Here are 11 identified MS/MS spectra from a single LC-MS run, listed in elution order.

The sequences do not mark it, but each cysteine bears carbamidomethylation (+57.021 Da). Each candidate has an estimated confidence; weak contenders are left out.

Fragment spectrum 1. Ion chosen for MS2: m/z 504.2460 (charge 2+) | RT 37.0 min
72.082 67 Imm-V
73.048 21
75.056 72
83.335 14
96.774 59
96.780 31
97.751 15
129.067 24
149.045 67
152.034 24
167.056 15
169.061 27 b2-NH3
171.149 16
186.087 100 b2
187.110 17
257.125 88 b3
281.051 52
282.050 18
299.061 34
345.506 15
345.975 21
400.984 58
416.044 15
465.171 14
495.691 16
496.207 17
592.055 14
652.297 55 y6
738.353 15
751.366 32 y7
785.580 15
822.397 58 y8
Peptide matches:
1. GQAVSASEMK [probable]
Cleavages seen: 3 of 9
Measured neutral mass: 1006.477 Da

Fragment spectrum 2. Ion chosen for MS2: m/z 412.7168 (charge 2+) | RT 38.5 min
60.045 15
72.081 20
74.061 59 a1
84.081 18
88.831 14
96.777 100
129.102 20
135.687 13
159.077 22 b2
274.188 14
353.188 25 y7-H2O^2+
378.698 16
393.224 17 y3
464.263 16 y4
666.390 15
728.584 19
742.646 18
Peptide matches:
1. TGTTAFAR [probable]
Cleavages seen: 3 of 7
Measured neutral mass: 823.419 Da

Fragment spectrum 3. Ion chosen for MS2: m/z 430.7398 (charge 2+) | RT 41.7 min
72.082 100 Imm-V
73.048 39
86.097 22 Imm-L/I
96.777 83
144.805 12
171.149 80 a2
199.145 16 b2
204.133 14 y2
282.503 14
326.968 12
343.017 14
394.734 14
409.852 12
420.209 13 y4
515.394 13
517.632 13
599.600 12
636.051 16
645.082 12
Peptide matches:
1. VVLETDGK [probable]
Cleavages seen: 3 of 7
Measured neutral mass: 859.465 Da

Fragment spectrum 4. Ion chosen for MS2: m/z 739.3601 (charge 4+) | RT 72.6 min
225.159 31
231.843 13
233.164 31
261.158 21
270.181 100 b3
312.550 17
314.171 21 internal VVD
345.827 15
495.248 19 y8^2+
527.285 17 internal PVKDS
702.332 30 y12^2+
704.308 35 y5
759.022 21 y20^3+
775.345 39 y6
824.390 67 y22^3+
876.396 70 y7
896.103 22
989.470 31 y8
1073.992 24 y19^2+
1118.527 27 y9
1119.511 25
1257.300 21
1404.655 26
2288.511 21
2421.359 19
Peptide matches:
1. VAVVDPVKDSPCGQVADVEITAHYNDR [probable]
Cleavages seen: 10 of 26
Measured neutral mass: 2953.411 Da

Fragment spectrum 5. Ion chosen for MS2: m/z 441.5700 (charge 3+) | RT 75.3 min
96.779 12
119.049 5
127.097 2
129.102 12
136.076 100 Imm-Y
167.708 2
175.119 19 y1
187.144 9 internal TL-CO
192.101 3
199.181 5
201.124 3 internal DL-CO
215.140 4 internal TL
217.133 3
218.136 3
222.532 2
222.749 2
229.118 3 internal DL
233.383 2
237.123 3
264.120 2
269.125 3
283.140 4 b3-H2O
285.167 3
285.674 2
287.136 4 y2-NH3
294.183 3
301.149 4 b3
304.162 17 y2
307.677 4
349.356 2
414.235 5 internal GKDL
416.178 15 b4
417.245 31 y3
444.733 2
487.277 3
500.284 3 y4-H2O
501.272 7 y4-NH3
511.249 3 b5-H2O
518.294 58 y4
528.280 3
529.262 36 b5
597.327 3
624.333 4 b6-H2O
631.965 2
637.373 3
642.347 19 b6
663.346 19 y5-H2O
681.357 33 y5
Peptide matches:
1. DGKDLLYTLER [confident]
Cleavages seen: 8 of 10
Measured neutral mass: 1321.688 Da

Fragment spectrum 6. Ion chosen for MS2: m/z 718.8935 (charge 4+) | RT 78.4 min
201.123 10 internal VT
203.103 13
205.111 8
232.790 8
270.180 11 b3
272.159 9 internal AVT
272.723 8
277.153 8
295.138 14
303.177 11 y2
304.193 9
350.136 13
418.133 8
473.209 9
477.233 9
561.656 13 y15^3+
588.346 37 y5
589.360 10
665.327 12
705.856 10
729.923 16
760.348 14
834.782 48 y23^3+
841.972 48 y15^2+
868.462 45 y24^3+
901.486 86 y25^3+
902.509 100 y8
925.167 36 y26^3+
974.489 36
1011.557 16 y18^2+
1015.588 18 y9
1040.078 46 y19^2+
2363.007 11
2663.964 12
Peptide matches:
1. VAVTGQTHGPELPQSIELIGKETAIQR [probable]
Cleavages seen: 11 of 26
Measured neutral mass: 2871.545 Da

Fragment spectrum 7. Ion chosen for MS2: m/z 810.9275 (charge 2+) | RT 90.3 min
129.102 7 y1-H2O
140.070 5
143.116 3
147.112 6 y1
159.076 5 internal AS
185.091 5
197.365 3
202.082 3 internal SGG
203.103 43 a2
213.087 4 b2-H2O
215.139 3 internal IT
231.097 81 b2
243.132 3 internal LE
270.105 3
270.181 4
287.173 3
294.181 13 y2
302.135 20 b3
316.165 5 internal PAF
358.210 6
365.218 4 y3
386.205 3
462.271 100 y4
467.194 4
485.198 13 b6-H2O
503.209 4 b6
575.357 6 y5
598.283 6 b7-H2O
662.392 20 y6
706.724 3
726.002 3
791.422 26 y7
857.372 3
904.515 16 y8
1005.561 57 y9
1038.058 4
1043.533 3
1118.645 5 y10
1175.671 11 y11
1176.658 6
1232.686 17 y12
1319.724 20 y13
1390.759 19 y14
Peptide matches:
1. TEASGGITLESLPAFK [confident]
Cleavages seen: 14 of 15
Measured neutral mass: 1619.840 Da

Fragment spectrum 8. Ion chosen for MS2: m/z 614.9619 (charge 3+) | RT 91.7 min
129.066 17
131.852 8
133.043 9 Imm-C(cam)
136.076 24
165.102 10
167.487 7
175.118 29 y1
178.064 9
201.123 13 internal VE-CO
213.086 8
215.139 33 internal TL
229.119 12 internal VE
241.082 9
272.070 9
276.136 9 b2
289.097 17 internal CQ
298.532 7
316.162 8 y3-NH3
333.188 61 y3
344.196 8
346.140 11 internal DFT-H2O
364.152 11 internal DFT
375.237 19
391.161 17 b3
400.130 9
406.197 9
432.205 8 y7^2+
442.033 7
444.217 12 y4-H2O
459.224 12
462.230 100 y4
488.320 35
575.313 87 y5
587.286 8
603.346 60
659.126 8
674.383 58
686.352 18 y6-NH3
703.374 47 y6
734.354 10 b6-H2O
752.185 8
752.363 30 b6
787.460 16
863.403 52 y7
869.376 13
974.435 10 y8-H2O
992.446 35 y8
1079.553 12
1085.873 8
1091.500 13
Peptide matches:
1. FQDFTLVECQLETGR [confident]
Cleavages seen: 10 of 14
Measured neutral mass: 1841.864 Da

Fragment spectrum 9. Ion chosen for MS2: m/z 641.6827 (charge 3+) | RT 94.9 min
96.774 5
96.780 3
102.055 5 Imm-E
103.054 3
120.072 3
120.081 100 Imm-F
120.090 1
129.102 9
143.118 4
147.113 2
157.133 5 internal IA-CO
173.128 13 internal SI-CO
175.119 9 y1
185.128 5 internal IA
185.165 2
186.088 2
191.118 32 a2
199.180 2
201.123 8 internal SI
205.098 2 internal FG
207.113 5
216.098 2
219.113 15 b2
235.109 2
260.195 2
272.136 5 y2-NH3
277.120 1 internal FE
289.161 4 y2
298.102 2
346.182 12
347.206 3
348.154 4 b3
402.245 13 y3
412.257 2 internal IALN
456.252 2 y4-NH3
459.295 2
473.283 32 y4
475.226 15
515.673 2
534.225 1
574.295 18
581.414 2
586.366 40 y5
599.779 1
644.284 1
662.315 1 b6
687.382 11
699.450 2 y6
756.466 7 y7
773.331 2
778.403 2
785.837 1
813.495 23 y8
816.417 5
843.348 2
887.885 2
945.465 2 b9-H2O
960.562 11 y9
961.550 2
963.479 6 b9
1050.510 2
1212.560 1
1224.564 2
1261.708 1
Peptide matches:
1. AFEADKTSIFGGIIALNR [confident]
Cleavages seen: 12 of 17
Measured neutral mass: 1922.026 Da

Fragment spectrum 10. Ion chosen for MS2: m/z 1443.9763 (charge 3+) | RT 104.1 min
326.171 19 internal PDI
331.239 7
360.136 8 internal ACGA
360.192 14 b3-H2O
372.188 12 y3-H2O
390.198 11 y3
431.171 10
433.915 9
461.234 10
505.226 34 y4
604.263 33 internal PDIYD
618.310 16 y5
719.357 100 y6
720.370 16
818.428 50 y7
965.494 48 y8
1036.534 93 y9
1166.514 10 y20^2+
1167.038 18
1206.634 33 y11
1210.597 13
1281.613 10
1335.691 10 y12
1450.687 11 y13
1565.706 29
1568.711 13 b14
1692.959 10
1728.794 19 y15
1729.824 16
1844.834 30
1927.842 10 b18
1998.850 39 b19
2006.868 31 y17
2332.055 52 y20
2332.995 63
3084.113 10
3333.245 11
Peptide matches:
1. YTIVDKDTCIACGACGAAAPDIYDYDDEGIAFVTLDENK [probable]
Cleavages seen: 15 of 38
Measured neutral mass: 4328.907 Da

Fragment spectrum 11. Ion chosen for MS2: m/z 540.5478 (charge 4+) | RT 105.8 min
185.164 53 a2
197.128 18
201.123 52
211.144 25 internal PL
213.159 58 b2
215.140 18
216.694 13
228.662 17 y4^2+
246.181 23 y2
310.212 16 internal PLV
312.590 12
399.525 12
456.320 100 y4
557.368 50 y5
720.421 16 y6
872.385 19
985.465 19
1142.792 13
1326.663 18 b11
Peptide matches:
1. VLELDEVHIYDLYTPLVK [probable]
Cleavages seen: 6 of 17
Measured neutral mass: 2158.162 Da

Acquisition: Species in the dataset: Escherichia coli and Bacillus subtilis subsp. subtilis 6051-HGW. Conditions of this sample: strain: ATCC 6051; material: cells; medium: Bacillus minimal medium with glucose; treatment: glucose-2-13C labeling; dose: 0% 13C2 glucose (natural abundance). enzyme=trypsin. Peptides were fragmented with HCD and the spectra were recorded on Q Exactive Plus.